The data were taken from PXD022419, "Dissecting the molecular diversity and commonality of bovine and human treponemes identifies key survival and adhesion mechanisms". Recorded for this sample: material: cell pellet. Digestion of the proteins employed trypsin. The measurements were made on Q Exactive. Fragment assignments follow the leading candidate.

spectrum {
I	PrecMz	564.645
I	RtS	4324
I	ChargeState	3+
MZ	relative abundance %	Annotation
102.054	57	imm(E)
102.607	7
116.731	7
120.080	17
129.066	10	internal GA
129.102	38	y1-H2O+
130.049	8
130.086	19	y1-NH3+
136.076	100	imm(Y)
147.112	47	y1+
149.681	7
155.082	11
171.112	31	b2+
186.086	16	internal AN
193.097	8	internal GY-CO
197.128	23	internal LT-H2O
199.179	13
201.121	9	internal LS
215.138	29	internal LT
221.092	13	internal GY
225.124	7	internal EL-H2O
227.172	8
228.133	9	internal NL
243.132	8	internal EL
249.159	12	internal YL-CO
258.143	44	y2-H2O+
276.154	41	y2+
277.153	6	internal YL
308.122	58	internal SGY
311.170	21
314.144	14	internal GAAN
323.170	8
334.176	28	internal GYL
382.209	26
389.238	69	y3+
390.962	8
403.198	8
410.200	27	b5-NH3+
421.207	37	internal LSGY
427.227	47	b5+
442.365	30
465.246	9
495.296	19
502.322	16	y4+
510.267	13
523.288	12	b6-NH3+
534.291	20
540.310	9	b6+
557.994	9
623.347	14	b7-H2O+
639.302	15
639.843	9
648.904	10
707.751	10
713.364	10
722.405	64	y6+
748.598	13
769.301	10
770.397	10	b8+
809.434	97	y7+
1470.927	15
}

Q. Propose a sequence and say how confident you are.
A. IGAANLTELSGYLLEK
Match probability: 0.99

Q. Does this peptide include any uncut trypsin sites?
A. No missed sites.

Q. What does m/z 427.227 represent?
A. For m/z 427.227, the assignment is b5+: the first 5 residues (IGAAN), charge 1+.

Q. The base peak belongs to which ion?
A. mz=136.076; ion=imm(Y); description=the immonium ion of tyrosine